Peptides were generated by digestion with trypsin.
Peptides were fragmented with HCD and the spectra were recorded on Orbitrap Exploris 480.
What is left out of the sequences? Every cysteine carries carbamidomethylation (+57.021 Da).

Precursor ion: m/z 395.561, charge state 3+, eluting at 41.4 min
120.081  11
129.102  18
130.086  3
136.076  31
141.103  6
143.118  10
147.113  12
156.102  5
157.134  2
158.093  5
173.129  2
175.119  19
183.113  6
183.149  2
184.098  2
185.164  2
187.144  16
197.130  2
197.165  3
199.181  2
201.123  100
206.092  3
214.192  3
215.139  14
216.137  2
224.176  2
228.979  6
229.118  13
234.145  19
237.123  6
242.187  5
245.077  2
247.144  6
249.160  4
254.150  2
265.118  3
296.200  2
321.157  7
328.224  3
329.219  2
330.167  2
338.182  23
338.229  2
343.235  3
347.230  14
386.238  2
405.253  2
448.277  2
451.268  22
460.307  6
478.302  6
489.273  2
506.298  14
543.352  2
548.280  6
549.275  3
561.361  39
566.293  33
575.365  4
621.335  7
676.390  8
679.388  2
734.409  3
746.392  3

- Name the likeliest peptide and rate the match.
  KLTYLDLYR (prob. 99%)

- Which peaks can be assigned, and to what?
  136.076 immonium Y; 158.093 y1-NH3; 175.119 y1; 214.192 a2; 224.176 b2-H2O; 242.187 b2; 321.157 y2-NH3; 338.182 y2; 343.235 b3; 451.268 y3; 478.302 a4; 489.273 b4-NH3; 506.298 b4; 548.280 y4-H2O; 566.293 y4; 734.409 b6